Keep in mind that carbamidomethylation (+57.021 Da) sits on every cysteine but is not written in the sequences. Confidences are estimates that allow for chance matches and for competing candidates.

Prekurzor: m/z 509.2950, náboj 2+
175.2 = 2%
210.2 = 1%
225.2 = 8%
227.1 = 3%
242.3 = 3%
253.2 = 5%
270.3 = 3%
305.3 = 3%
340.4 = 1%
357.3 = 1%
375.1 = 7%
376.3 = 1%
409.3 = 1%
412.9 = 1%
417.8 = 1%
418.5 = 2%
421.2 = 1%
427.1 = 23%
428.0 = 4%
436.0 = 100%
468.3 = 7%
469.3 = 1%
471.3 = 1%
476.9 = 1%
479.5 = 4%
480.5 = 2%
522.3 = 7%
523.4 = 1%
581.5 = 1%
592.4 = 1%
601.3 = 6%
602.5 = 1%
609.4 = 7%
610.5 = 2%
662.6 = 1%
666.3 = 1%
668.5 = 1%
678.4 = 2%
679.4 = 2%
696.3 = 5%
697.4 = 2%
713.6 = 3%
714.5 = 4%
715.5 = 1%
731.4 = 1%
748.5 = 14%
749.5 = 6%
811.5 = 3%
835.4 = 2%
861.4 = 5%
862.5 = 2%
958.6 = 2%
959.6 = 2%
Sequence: RLPEISRF, 0.99
Mods: none; Elemental formula: C46H76N14O12; Backbone bonds with an ion: 6 of 7; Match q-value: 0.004; Measured neutral mass: 1016.575 Da; Residues the ladder does not order: P3-E4
What each peak is:
* 522.3 = y4+
* 748.5 = y6+
* 861.4 = y7+
* 270.3 = b2+
* 609.4 = b5+
* 696.3 = b6+
* 427.1 = b7++
* 253.2 = b2-NH3+
* 678.4 = b6-H2O+
* 242.3 = a2+
* 468.3 = a4+
* 523.4 = y4+ 13C
* 610.5 = b5+ 13C
* 697.4 = b6+ 13C
* 749.5 = y6+ 13C
* 862.5 = y7+ 13C

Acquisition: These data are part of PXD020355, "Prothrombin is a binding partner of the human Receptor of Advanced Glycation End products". The sample is from Homo sapiens. Sample details: material: plasma; extract: pull-down eluate, SDS-PAGE gel band, trypsin and chymotrypsin in-gel digest; fraction: gel spot 14. Protease for the digest: chymotrypsin. MS/MS on LTQ Orbitrap, fragmentation by CID. Fragment m/z values are accurate only to about 0.5.